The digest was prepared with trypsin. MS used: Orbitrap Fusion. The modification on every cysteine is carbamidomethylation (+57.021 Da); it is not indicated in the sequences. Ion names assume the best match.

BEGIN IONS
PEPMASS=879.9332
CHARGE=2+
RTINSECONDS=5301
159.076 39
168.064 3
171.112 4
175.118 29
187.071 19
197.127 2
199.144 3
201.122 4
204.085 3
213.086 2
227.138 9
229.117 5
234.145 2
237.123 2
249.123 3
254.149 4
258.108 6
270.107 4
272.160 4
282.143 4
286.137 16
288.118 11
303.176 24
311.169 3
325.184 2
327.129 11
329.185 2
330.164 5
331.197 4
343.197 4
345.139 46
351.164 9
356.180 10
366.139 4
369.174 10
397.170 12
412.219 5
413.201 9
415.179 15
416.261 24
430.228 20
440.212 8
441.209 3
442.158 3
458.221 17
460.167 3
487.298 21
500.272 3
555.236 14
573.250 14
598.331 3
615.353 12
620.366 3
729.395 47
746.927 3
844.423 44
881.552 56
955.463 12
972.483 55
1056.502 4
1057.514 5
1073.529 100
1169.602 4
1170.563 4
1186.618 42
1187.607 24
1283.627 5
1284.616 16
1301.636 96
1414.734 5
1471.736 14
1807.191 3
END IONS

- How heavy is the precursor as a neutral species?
  A neutral mass of 1757.852 Da follows from (m/z − 1.00728) × 2.

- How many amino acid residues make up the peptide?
  It contains 16 residues.

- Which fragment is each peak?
  y1: 175.12
y2: 303.18
y3: 416.26
y4: 487.30
y5: 615.35
y6: 729.40
y7: 844.42
y8: 972.48
y9: 1073.53
y10: 1186.62
y11: 1301.64
y12: 1414.73
y13: 1471.74
b2: 159.08
b3: 288.12
b4: 345.14
b5: 458.22
b6: 573.25
y5-NH3: 598.33
y8-NH3: 955.46
y9-NH3: 1056.50
y10-NH3: 1169.60
y11-H2O: 1283.63
y11-NH3: 1284.62
b3-H2O: 270.11
b4-H2O: 327.13
b5-H2O: 440.21
b6-H2O: 555.24
a5: 430.23
int. GI: 171.11
int. EG: 187.07
int. ID-CO: 201.12
int. ID: 229.12
int. AEG: 258.11
int. GID: 286.14
int. LTQ-H2O: 325.18
int. DLT: 330.16
int. LTQ: 343.20
int. EGID: 415.18
y9-NH3 13C: 1057.51

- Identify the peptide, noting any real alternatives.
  {"SAEGIDLTQDNQALQR": "99%"}

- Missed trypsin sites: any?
  None.

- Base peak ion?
  m/z 1073.529: y9, the last 9 residues (TQDNQALQR), charge 1+.

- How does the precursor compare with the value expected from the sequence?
  The theoretical m/z is 879.9345, which gives an error of -1.5 ppm.

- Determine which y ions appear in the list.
  y1, y2, y3, y4, y5, y6, y7, y8, y9, y10, y11, y12 and y13.